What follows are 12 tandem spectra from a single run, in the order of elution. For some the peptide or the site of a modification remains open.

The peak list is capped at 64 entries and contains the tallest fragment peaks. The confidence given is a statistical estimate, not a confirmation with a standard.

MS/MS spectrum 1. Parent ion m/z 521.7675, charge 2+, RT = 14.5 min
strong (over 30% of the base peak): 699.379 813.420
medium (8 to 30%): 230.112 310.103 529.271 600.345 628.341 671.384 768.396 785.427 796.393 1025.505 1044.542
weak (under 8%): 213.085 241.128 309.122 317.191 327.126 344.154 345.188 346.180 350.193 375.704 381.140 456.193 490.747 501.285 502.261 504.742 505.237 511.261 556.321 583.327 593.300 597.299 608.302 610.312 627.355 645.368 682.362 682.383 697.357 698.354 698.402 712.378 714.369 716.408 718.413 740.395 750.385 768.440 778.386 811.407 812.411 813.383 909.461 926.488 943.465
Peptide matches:
#1 TRSPSVANPN (0.99)
Mass error: +0.1 ppm
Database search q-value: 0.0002
Source protein: Vitamin B12 receptor (CCNA_01826, A0A0H3C7I0)
Interpreted peaks: 213.085 [y2-NH3+], 230.112 [y2+], 241.128 [b2-NH3+], 317.191 [a3+], 327.126 [y3-NH3+], 344.154 [y3+], 345.188 [b3+], 350.193 [b7++], 511.261 [b5-H2O+], 529.271 [b5+], 600.345 [a6+], 628.341 [b6+], 671.384 [a7+], 699.379 [b7+], 785.427 [a8+], 796.393 [b8-NH3+], 813.420 [b8+]

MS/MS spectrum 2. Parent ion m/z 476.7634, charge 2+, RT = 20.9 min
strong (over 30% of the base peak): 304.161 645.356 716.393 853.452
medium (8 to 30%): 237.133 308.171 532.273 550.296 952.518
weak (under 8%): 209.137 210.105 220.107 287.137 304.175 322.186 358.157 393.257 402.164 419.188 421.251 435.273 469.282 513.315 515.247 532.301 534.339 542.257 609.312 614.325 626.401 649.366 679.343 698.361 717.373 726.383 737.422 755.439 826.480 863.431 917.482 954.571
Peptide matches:
#1 VHALLDER (0.99)
Mass error: -1.6 ppm
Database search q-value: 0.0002
Source protein: Bifunctional protein PutA (putA, A0A0H3C5Q1)
Interpreted peaks: 209.137 [a2+], 237.133 [b2+], 287.137 [y2-NH3+], 304.161 [y2+], 308.171 [b3+], 322.186 [int HAL], 393.257 [a4+], 402.164 [y3-NH3+], 419.188 [y3+], 421.251 [b4+], 435.273 [int HALL], 515.247 [y4-NH3+], 532.273 [y4+], 534.339 [b5+], 645.356 [y5+], 649.366 [b6+], 716.393 [y6+], 853.452 [y7+], 952.518 [parent+]

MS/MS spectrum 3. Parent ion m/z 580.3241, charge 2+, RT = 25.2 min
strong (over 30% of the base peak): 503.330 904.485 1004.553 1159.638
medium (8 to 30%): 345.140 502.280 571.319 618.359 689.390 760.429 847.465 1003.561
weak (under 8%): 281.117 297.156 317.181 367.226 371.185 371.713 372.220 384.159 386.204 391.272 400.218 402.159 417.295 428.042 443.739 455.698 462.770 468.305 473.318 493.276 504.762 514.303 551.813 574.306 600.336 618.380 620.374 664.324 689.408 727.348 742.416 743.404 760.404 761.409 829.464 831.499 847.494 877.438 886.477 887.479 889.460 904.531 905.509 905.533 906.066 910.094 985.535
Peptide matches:
#1 GVVGSAADSLKR (0.99)
Mass error: -1.8 ppm
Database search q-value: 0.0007
Source protein: PspA/IM30 family regulatory protein (CCNA_02447, A0A0H3CC43)
Interpreted peaks: 345.140 [int SAAD], 371.713 [y7-H2O++], 400.218 [b5+], 443.739 [y9-H2O++], 493.276 [b11++], 502.280 [y10++], 503.330 [y4+], 551.813 [y11++], 571.319 [parent-H2O++], 618.359 [y5+], 689.390 [y6+], 742.416 [y7-H2O+], 743.404 [y7-NH3+], 760.429 [y7+], 829.464 [y8-H2O+], 847.465 [y8+], 886.477 [y9-H2O+], 904.485 [y9+], 985.535 [b11+], 1003.561 [y10+], 1159.638 [parent+]

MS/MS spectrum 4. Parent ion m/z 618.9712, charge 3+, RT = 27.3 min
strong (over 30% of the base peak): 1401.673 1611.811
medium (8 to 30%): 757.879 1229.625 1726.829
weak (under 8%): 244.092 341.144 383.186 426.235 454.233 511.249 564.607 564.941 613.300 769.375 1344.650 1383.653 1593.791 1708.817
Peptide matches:
#1 GADPIGN(+0.98)GQLNREELDR (0.85)
Mass error: +2.7 ppm
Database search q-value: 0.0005
Source protein: Conserved hypothetical cytosolic protein (CCNA_03401, A0A0H3CET9)
Interpreted peaks: 244.092 [b3+], 341.144 [b4+], 426.235 [a5+], 454.233 [b5+], 511.249 [b6+], 613.300 [parent-NH3+++], 757.879 [y13++], 1229.625 [y10+], 1344.650 [y11+], 1383.653 [y12-H2O+], 1401.673 [y12+], 1593.791 [y14-H2O+], 1611.811 [y14+], 1708.817 [y15-H2O+], 1726.829 [y15+]

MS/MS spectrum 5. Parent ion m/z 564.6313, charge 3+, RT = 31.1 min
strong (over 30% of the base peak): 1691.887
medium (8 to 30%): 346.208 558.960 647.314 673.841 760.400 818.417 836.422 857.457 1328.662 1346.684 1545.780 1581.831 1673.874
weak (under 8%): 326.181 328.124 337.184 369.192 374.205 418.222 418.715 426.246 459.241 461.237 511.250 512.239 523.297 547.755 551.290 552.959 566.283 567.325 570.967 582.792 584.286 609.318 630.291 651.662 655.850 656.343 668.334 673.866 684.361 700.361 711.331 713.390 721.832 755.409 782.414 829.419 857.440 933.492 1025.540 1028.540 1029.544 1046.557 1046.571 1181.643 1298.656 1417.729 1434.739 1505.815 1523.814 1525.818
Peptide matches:
#1 QGT(-18.01)LERPAPLWDAQK (0.80)
Interpreted peaks: 346.208 [y3+], 418.222 [b8++], 461.237 [y4+], 511.250 [b5+], 523.297 [b10++], 558.960 [parent-NH3+++], 630.291 [y5-NH3+], 647.314 [y5+], 655.850 [y11++], 673.841 [b12++], 700.361 [b13-H2O++], 760.400 [y6+], 782.414 [y14++], 818.417 [b8-NH3+], 857.457 [y7+], 1025.540 [y9+], 1028.540 [b10-NH3+], 1029.544 [b10-NH3+ iso1], 1181.643 [y10+], 1328.662 [b12-H2O+], 1346.684 [b12+], 1417.729 [b13+], 1545.780 [b14+], 1691.887 [parent+]

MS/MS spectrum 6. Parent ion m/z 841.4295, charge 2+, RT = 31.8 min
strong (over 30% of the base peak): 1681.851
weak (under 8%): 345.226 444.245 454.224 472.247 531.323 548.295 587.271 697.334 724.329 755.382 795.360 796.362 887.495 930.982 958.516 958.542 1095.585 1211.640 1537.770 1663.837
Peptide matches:
#1 ATADLN(+0.98)HALNESVAVR (0.90)
Mass error: +0.8 ppm
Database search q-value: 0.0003
Source protein: TonB-dependent receptor (CCNA_00028, A0A0H3C5S7)
Interpreted peaks: 345.226 [y3+], 444.245 [y8++], 454.224 [b5-H2O+], 472.247 [b5+], 531.323 [y5+], 548.295 [y10++], 587.271 [b6+], 724.329 [b7+], 755.382 [y14++], 795.360 [b8+], 887.495 [y8+], 958.542 [y9+], 1095.585 [y10+], 1681.851 [parent+]

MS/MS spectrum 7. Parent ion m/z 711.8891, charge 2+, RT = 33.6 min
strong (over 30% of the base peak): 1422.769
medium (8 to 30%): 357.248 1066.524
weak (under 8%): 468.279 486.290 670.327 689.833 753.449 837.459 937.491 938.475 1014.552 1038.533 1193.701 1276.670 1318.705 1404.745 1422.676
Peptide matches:
#1 NDNGLRPAVEPLK (0.90)
Mass error: +0.7 ppm
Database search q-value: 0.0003
Source protein: Outer membrane protein assembly factor BamD (bamD, Q9A6U9)
Interpreted peaks: 357.248 [y3+], 468.279 [y4-H2O+], 486.290 [y4+], 670.327 [b6+], 753.449 [y7+], 937.491 [b9+], 1038.533 [a10+], 1066.524 [b10+], 1193.701 [y11+], 1276.670 [b12+], 1422.769 [parent+]

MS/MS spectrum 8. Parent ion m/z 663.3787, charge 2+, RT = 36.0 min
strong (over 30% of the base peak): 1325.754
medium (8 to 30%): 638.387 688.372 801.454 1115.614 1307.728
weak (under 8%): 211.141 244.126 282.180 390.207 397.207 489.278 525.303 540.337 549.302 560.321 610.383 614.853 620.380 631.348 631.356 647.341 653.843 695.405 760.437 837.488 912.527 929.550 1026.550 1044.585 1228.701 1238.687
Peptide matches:
#1 PLADKLGAAVGASR (0.99)
Mass error: -2.6 ppm
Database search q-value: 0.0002
Source protein: Electron transfer flavoprotein subunit alpha (CCNA_00763, A0A0H3C7R1)
Interpreted peaks: 211.141 [b2+], 282.180 [b3+], 390.207 [y4+], 397.207 [b4+], 489.278 [y5+], 525.303 [b5+], 549.302 [y12-H2O++], 560.321 [y6+], 614.853 [y13++], 620.380 [b6-H2O+], 631.356 [y7+], 638.387 [b6+], 688.372 [y8+], 695.405 [b7+], 801.454 [y9+], 837.488 [b9+], 912.527 [y10-NH3+], 929.550 [y10+], 1026.550 [y11-H2O+], 1044.585 [y11+], 1115.614 [y12+], 1228.701 [y13+], 1325.754 [parent+]

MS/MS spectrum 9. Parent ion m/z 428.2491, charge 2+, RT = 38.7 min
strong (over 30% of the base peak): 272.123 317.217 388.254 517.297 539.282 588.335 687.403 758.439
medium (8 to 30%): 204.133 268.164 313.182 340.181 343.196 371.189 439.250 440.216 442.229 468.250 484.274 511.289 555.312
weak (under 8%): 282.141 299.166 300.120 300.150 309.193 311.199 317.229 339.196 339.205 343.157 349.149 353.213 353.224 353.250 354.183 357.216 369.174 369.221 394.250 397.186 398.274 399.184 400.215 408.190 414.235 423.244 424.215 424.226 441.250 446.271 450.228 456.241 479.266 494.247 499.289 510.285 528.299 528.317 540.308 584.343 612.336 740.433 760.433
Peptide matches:
#1 PAVAEALGK (0.99)
Mass error: -2.9 ppm
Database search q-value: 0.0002
Source protein: Alanine dehydrogenase (CCNA_03689, A0A0H3CC84)
Interpreted peaks: 204.133 [y2+], 268.164 [b3+], 272.123 [int AEA], 317.217 [y3+], 339.205 [b4+], 371.189 [int AVAE], 388.254 [y4+], 468.250 [b5+], 499.289 [y5-H2O+], 511.289 [a6+], 517.297 [y5+], 539.282 [b6+], 588.335 [y6+], 687.403 [y7+], 740.433 [y8-H2O+], 758.439 [y8+]

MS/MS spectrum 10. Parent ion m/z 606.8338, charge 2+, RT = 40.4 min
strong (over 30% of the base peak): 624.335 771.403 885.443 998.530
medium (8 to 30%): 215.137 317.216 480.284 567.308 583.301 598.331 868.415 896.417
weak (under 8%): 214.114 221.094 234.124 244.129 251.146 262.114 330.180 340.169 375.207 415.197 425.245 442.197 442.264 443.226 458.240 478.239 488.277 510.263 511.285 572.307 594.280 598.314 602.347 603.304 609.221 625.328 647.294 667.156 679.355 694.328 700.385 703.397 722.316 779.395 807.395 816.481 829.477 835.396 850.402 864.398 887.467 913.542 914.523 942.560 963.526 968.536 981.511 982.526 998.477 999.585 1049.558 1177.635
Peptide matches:
#1 TLLNFGSYGLK (0.99)
Mass error: -1.6 ppm
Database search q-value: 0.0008
Source protein: Large ribosomal subunit protein uL16 (rplP, B8H4E1)
Interpreted peaks: 215.137 [b2+], 317.216 [y3+], 425.245 [b4-NH3+], 442.264 [b4+], 443.226 [y8++], 480.284 [y4+], 567.308 [y5+], 572.307 [b5-NH3+], 598.314 [parent-NH3++], 624.335 [y6+], 771.403 [y7+], 868.415 [y8-NH3+], 885.443 [y8+], 981.511 [y9-NH3+], 998.530 [y9+]

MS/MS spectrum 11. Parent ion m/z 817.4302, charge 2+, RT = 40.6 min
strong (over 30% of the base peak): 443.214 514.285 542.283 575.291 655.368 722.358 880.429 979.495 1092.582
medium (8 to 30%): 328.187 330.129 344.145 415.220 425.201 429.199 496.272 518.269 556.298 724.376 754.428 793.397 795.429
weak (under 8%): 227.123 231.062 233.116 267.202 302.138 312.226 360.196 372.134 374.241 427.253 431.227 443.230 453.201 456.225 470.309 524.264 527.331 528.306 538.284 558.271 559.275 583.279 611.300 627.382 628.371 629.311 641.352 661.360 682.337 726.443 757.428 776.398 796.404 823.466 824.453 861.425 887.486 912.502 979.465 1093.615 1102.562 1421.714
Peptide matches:
#1 VIDDVIVSAFGSAGQR (0.99)
Mass error: -0.8 ppm
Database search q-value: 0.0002
Source protein: Bifunctional protein PutA (putA, A0A0H3C5Q1)
Interpreted peaks: 231.062 [int DD], 312.226 [int VIV], 328.187 [b3+], 330.129 [int DDV], 344.145 [int IDD], 360.196 [y3+], 415.220 [a4+], 425.201 [b4-H2O+], 427.253 [int DVIV], 443.214 [b4+], 514.285 [a5+], 518.269 [y5+], 538.284 [y11-NH3++], 542.283 [b5+], 575.291 [y6+], 655.368 [b6+], 722.358 [y7+], 726.443 [a7+], 754.428 [b7+], 793.397 [y8+], 880.429 [y9+], 912.502 [b9+], 979.495 [y10+], 1092.582 [y11+], 1421.714 [y14+]

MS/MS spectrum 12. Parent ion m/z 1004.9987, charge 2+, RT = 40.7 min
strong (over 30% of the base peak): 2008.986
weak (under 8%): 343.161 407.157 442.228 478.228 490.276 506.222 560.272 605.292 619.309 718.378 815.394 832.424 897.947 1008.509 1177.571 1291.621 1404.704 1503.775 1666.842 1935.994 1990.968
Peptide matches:
#1 VDGAYVLNPTLDEMKESK (0.90)
Mass error: +0.3 ppm
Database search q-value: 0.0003
Source protein: Polyribonucleotide nucleotidyltransferase (pnp, B8GWZ0)
Interpreted peaks: 343.161 [b4+], 407.157 [int DGAY], 478.228 [a5+], 506.222 [b5+], 605.292 [b6+], 718.378 [b7+], 815.394 [b8-NH3+], 832.424 [b8+], 897.947 [y16++], 1177.571 [y10+], 1291.621 [y11+], 1404.704 [y12+], 1503.775 [y13+], 1666.842 [y14+], 2008.986 [parent+]

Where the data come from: The sample analysed here came from Caulobacter vibrioides NA1000. Sample conditions: strain: NA1000; material: whole cells. Cleaved with trypsin. Recorded on timsTOF Pro.